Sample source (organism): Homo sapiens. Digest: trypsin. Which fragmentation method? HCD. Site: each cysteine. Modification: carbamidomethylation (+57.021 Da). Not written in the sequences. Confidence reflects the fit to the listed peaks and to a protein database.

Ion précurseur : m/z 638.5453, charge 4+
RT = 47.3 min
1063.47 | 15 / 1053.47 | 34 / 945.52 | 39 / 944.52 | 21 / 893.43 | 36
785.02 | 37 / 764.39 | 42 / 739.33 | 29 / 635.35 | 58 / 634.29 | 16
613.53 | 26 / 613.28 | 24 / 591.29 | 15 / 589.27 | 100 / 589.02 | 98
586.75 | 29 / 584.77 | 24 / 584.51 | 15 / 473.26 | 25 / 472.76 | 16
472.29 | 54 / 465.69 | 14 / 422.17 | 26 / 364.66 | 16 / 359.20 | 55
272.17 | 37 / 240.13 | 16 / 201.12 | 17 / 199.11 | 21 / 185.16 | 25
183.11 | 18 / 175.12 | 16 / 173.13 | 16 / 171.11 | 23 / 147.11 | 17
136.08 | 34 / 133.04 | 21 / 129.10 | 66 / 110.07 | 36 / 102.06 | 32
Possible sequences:
- TPHGRDFDDSLEKCEEYLSPR	0.99
Modified residues: only the fixed ones
Calculated monoisotopic mass: 2550.1445 Da
Share of listed intensity explained: 71%
Backbone bonds with an ion: 12 of 20
Source protein: Spermatogenesis-associated protein 6 (SPATA6, Q9NWH7)
Location: 307-327
Precursor neutral mass: 2550.152 Da
Residues whose order the peaks leave open: G4-E12
What each peak is:
mz,ion
589.27,y19++++ M+1
589.02,y19++++
635.35,y5
359.20,y3
472.29,y4
764.39,y6
272.17,y2
785.02,y19+++
110.07,H immonium
893.43,y7
136.08,Y immonium
1053.47,y8
102.06,E immonium
739.33,y18+++
613.53,y20++++ M+1
613.28,y20++++
171.11,a2
199.11,b2
133.04,C(cam) immonium
183.11,SL-H2O internal
201.12,SL internal
634.29,parent-NH3++++
175.12,y1
173.13,SL-CO internal
591.29,y9++